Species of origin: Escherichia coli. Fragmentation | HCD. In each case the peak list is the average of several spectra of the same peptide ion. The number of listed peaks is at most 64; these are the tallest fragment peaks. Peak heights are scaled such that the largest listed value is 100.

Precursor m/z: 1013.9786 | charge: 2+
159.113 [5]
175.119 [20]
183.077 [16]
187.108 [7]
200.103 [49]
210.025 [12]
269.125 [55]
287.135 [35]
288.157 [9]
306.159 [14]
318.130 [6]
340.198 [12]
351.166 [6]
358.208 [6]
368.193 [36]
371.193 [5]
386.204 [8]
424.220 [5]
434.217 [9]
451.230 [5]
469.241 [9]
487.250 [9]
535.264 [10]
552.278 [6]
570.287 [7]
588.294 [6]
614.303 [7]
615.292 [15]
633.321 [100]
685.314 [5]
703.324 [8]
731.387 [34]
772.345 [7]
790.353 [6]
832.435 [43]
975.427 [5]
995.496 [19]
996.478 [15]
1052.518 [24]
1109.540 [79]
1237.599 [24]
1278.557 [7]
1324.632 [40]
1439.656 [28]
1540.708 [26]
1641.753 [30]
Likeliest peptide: AQSVTTDSQGGYTVPTQMR (0.99)
Theoretical neutral mass: 2025.9426 Da
Backbone bonds with an ion: 16 of 18
Order not fixed by the main ion series: A1-Q2, V14-P15
What each peak is:
| m/z | ion |
|---|---|
| 159.113 | internal-SV-CO |
| 175.119 | y1 |
| 183.077 | b2-NH3 |
| 187.108 | internal-SV |
| 200.103 | b2 |
| 269.125 | b3-H2O |
| 287.135 | b3 |
| 288.157 | internal-SVT |
| 306.159 | y2 |
| 318.130 | internal-TTD |
| 358.208 | a4 |
| 368.193 | b4-H2O |
| 386.204 | b4 |
| 434.217 | y3 |
| 469.241 | b5-H2O |
| 487.250 | b5 |
| 535.264 | y4 |
| 570.287 | b6-H2O |
| 588.294 | b6 |
| 614.303 | y5-H2O |
| 615.292 | y5-NH3 |
| 685.314 | b7-H2O |
| 703.324 | b7 |
| 731.387 | y6 |
| 772.345 | b8-H2O |
| 790.353 | b8 |
| 832.435 | y7 |
| 975.427 | b10 |
| 995.496 | y8 |
| 1052.518 | y9 |
| 1109.540 | y10 |
| 1237.599 | y11 |
| 1278.557 | b13-H2O |
| 1324.632 | y12 |
| 1439.656 | y13 |
| 1540.708 | y14 |
| 1641.753 | y15 |